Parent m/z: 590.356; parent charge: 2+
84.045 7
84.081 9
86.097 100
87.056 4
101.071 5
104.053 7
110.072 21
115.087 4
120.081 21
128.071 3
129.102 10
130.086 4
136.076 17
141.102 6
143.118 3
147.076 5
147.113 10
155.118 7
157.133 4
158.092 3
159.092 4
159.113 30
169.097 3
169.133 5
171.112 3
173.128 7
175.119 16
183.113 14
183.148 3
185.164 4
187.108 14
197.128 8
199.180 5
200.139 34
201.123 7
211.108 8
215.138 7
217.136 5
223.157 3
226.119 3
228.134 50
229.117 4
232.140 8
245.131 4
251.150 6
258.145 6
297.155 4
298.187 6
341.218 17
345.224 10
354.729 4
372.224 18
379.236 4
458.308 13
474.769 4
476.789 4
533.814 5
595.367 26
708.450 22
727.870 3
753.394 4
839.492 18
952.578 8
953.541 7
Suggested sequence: LNLMLHILGR (prob. 99%)
Mods: none
Intensity explained: 59%
Residues the ladder does not order: none
Annotation: 86.10 is L/I immonium, 228.13 is b2, 200.14 is a2, 595.37 is y5, 708.45 is y6, 110.07 is H immonium, 839.49 is y7, 341.22 is b3, 175.12 is y1, 458.31 is y4, 345.22 is y3, 211.11 is b2-NH3, 952.58 is y8, 232.14 is y2, 104.05 is M immonium, 298.19 is y5^2, 251.15 is internal LH, 217.14 is internal LM-CO, 533.81 is y9^2, 245.13 is internal LM, 87.06 is N immonium, 354.73 is y6^2, 476.79 is y8^2, 143.12 is internal LG-CO, 223.16 is internal LH-CO, 171.11 is internal LG, 158.09 is y1-NH3

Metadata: Digestion: trypsin. For these measurements the instrument was Q Exactive.